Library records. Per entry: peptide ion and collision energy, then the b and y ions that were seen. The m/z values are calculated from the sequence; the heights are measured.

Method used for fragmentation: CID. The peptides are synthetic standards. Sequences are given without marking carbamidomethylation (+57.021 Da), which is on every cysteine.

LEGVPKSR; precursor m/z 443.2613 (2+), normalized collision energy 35
175.119 1 y1
243.134 18 b2
244.153 10 y4^2+
262.151 1 y2
293.687 1 y5^2+
300.155 14 b3
312.689 1 b6^2+
322.198 32 y6^2+
356.205 1 b7^2+
386.719 13 y7^2+
390.246 1 y3
399.224 16 b4
487.299 100 y4
496.277 1 b5
586.367 3 y5
624.372 1 b6
643.389 40 y6
711.404 1 b7
772.431 2 y7

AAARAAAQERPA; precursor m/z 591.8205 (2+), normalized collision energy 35
187.108 6 y2
214.119 1 b3
292.169 1 b7^2+
336.177 1 y6^2+
343.209 12 y3
356.198 1 b8^2+
370.220 8 b4
407.214 1 y8^2+
420.720 1 b9^2+
441.257 4 b5
472.251 4 y4
485.265 10 y9^2+
498.770 100 b10^2+
512.294 9 b6
520.783 4 y10^2+
547.297 14 b11^2+
556.302 60 y11^2+
583.331 29 b7
600.310 4 y5
671.347 14 y6
711.390 13 b8
742.384 17 y7
813.421 28 y8
840.432 27 b9
969.522 1 y9
996.533 1 b10

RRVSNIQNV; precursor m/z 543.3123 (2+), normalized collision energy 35
232.129 27 y2
250.159 1 b4^2+
307.180 30 b5^2+
313.210 12 b2
360.188 7 y3
363.722 22 b6^2+
412.278 7 b3
427.751 100 b7^2+
473.272 7 y4
499.310 10 b4
587.315 2 y5
613.353 12 b5
674.347 2 y6
726.437 14 b6
773.415 7 y7
854.495 6 b7
929.516 15 y8
968.538 1 b8

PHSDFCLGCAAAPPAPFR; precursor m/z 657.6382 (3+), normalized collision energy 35
210.124 1 y3^2+
219.093 1 b4^2+
235.119 1 b2
294.169 2 y5^2+
322.151 1 b3
322.187 1 y2
342.695 34 y6^2+
378.214 3 y7^2+
419.240 5 y3
429.184 4 b7^2+
437.178 1 b4
490.277 3 y4
529.266 6 y10^2+
537.710 9 b9^2+
573.229 11 b10^2+
584.246 5 b5
587.330 12 y5
608.747 19 b11^2+
614.319 5 y12^2+
644.266 100 b12^2+
684.383 72 y6
692.792 3 b13^2+
741.319 1 b14^2+
744.277 1 b6
755.420 16 y7
767.868 1 y14^2+
776.837 2 b15^2+
826.457 7 y8
857.361 2 b7
897.494 2 y9
898.898 7 b17^2+
914.383 1 b8
937.427 7 y17^2+
1057.525 1 y10
1074.413 1 b9
1114.546 1 y11
1145.450 1 b10
1216.487 2 b11
1227.630 1 y12
1287.525 12 b12

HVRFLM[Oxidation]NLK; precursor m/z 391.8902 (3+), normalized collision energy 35
119.071 1 b2^2+
147.113 18 y1
197.121 4 b3^2+
237.135 11 b2
260.197 2 y2
261.141 3 y4^2+
270.656 2 b4^2+
317.683 6 y5^2+
327.198 6 b5^2+
374.240 11 y3
400.715 12 b6^2+
457.737 100 b7^2+
469.268 26 y7^2+
514.279 66 b8^2+
518.802 48 y8^2+
521.275 10 y4
540.304 1 b4
634.359 3 y5
653.388 3 b5
781.428 2 y6
800.424 1 b6
914.466 2 b7

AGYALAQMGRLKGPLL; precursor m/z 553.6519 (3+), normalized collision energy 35
245.186 1 y2
264.181 1 y5^2+
292.129 11 b3
342.239 1 y3
363.166 12 b4
399.260 9 y4
427.285 8 y8^2+
476.250 17 b5
492.805 4 y9^2+
510.258 11 b10^2+
527.355 4 y5
547.287 3 b6
556.834 1 y10^2+
566.800 1 b11^2+
592.353 97 y11^2+
630.848 17 b12^2+
640.439 5 y6
648.895 100 y12^2+
659.358 5 b13^2+
675.346 3 b7
684.413 84 y13^2+
707.885 3 b14^2+
764.427 55 b15^2+
765.945 27 y14^2+
794.456 15 y15^2+
796.540 1 y7
806.387 2 b8
853.562 1 y8
863.408 1 b9
984.602 1 y9
1019.509 1 b10
1132.593 2 b11
1317.710 1 b13

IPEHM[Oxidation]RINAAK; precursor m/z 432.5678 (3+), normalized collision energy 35
147.113 1 y1
202.119 1 y4^2+
211.144 2 b2
218.150 1 y2
239.126 1 b4^2+
289.187 1 y3
312.644 1 b5^2+
336.711 1 y6^2+
340.187 1 b3
390.695 1 b6^2+
403.230 1 y4
410.229 4 y7^2+
447.237 2 b7^2+
477.246 1 b4
504.258 1 b8^2+
516.314 1 y5
539.777 2 b9^2+
543.280 19 y9^2+
575.295 14 b10^2+
591.806 100 y10^2+
624.281 1 b5
672.415 1 y6
780.382 1 b6
819.451 1 y7
893.466 1 b7
956.509 1 y8

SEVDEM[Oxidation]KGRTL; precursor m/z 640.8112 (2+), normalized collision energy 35
217.082 22 b2
233.150 1 y2
287.687 1 y5^2+
316.150 12 b3
361.205 9 y6^2+
389.251 13 y3
418.179 1 b7^2+
425.726 21 y7^2+
431.177 9 b4
446.272 42 y4
483.240 28 y8^2+
524.740 46 b9^2+
532.774 100 y9^2+
560.220 9 b5
574.367 18 y5
575.264 25 b10^2+
597.295 4 y10^2+
707.255 1 b6
721.403 16 y6
835.350 5 b7
850.445 32 y7
892.372 2 b8
965.472 27 y8
1048.473 3 b9
1064.541 4 y9

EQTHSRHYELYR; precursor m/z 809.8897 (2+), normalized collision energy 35
258.108 1 b2
338.182 3 y2
359.156 1 b3
440.719 1 y6^2+
451.266 35 y3
496.215 3 b4
518.770 1 y7^2+
520.239 3 b8^2+
562.286 6 y8^2+
580.309 4 y4
583.247 3 b5
584.760 9 b9^2+
641.302 15 b10^2+
681.339 9 y10^2+
722.834 12 b11^2+
739.348 13 b6
743.372 10 y5
745.368 100 y11^2+
876.407 5 b7
880.431 36 y6
1036.532 2 y7
1039.470 6 b8
1123.564 3 y8
1168.513 32 b9
1260.623 1 y9
1281.597 6 b10
1361.671 1 y10
1444.660 20 b11

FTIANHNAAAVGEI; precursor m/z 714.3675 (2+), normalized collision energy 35
249.123 1 b2
261.145 2 y2
318.166 20 y3
362.207 1 b3
417.234 16 y4
433.245 2 b4
435.217 1 b8^2+
441.227 1 y9^2+
470.735 2 b9^2+
488.271 11 y5
498.249 1 y10^2+
506.254 13 b10^2+
533.767 1 y11^2+
547.287 14 b5
555.788 36 b11^2+
559.309 5 y6
584.299 11 b12^2+
590.309 4 y12^2+
630.346 1 y7
640.833 20 y13^2+
648.820 82 b13^2+
684.346 2 b6
744.389 1 y8
798.389 2 b7
869.426 11 b8
881.448 1 y9
940.464 27 b9
995.490 3 y10
1011.501 51 b10
1066.528 3 y11
1110.569 100 b11
1167.591 10 b12
1179.612 1 y12
1280.659 1 y13
1296.633 1 b13

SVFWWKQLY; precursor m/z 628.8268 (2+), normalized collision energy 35
182.081 10 y1
187.108 5 b2
276.163 1 y4^2+
295.165 21 y2
334.176 32 b3
369.203 1 y5^2+
417.719 1 b6^2+
423.224 4 y3
462.242 3 y6^2+
481.748 18 b7^2+
520.255 28 b4
535.777 100 y7^2+
538.290 68 b8^2+
551.319 37 y4
585.311 1 y8^2+
706.335 16 b5
737.398 69 y5
834.430 8 b6
923.477 39 y6
962.488 60 b7
1070.546 33 y7
1075.572 73 b8
1169.614 1 y8

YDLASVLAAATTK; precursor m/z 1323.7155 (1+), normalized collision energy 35
392.182 1 b3
420.245 6 y4
463.219 6 b4
491.282 25 y5
550.251 1 b5
562.320 32 y6
649.319 8 b6
675.404 32 y7
762.403 7 b7
774.472 11 y8
833.440 13 b8
861.504 17 y9
904.477 29 b9
932.541 8 y10
975.515 21 b10
1045.625 100 y11
1076.562 8 b11
1160.652 3 y12
1177.610 5 b12

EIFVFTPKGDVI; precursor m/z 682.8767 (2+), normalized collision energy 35
231.170 1 y2
243.134 6 b2
346.197 1 y3
365.211 1 y7^2+
390.202 17 b3
403.219 1 y4
438.745 1 y8^2+
488.279 1 y9^2+
489.271 21 b4
510.282 1 b9^2+
531.314 2 y5
561.813 6 y10^2+
567.795 6 b10^2+
617.329 32 b11^2+
618.355 13 y11^2+
628.366 41 y6
636.339 21 b5
729.414 56 y7
737.387 17 b6
834.440 1 b7
876.483 100 y8
962.535 1 b8
975.551 21 y9
1019.556 1 b9
1122.619 22 y10
1134.583 10 b10
1233.651 23 b11
1235.703 1 y11

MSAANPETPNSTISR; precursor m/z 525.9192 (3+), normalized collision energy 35
175.119 1 y1
188.121 1 y3^2+
219.080 5 b2
238.645 1 y4^2+
262.151 4 y2
282.161 1 y5^2+
290.117 3 b3
339.182 1 y6^2+
361.154 11 b4
375.235 2 y3
387.709 38 y7^2+
438.233 12 y8^2+
475.197 100 b5
476.283 29 y4
551.280 46 y10^2+
563.315 4 y5
572.250 3 b6
608.302 3 y11^2+
677.358 2 y6
679.339 7 y13^2+
701.292 36 b7
774.410 17 y7
802.340 65 b8
875.458 6 y8
899.393 1 b9
1013.436 2 b10
1201.515 1 b12